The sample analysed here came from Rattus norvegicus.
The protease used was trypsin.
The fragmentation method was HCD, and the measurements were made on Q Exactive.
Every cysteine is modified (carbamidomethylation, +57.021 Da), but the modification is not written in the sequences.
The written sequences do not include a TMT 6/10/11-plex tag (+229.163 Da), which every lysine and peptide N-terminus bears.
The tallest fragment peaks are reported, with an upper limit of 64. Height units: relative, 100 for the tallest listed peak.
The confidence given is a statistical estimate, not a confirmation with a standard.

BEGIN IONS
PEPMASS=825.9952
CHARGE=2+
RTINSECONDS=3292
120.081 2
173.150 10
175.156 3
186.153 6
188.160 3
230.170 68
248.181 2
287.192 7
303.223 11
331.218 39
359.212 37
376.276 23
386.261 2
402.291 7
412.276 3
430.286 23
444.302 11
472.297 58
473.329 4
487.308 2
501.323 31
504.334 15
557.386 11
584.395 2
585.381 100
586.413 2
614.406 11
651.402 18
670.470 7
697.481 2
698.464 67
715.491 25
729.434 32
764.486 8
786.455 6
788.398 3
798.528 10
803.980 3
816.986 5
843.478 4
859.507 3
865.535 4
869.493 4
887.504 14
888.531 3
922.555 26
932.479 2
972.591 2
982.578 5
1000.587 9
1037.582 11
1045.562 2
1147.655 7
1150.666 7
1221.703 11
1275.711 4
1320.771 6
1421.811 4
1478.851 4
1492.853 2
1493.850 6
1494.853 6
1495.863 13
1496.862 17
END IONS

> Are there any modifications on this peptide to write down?
Nope.

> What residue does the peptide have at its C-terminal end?
The residue is lysine (K).

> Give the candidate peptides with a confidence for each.
* TVALDGTLFQK [0.99]

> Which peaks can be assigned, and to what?
tag ion at 230.17; b1 at 331.22; b5 at 729.43; b3 at 501.32; y6 at 922.56; y1 at 376.28; b2 at 430.29; y3 at 651.40; y2 at 504.33; b7 at 887.50; a1 at 303.22; y9 at 1221.70; y7 at 1037.58; b4 at 614.41; b8 at 1000.59; y4 at 764.49; a2 at 402.29; b9 at 1147.66; y8 at 1150.67; b6 at 786.46; y10 at 1320.77; parent-H2O^2+ at 816.99; b8-H2O at 982.58; a3 at 473.33; b10 at 1275.71; y5 at 865.54; b7-H2O at 869.49; a7 at 859.51; b2-H2O at 412.28; a4 at 586.41; y2-NH3 at 487.31; immonium F at 120.08; a8 at 972.59

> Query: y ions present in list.
y1, y2, y3, y4, y5, y6, y7, y8, y9 and y10.